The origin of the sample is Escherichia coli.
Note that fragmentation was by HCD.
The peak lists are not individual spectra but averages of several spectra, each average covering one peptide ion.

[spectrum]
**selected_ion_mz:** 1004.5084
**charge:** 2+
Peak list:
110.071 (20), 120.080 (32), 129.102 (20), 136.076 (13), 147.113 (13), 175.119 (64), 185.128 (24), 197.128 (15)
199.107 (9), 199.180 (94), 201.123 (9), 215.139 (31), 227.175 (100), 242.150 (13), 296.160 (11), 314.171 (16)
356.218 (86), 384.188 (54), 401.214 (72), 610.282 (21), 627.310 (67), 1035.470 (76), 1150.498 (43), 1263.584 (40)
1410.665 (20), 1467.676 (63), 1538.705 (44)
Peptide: ILELAGFLD(+45.99)SYIPEPER
Probability correct: 0.90
Lower-ranked matches: -
Mods: methylthio (MMTS) blocking on D9
Formula: C92H142N20O28S
Calculated monoisotopic mass: 2007.0023 Da
Bonds covered: 5 of 16
Stretches of unproven order: L4-I12, P13-E14, P15-E16
Ion assignments: y1 at 175.119; y3 at 401.214; y5 at 627.310; b2 at 227.175; b3 at 356.218; y3-NH3 at 384.188; y5-NH3 at 610.282; a2 at 199.180; int(LA) at 185.128; int(LAG) at 242.150; int(ELA-H2O) at 296.160; int(ELA) at 314.171; imm F at 120.080; imm Y at 136.076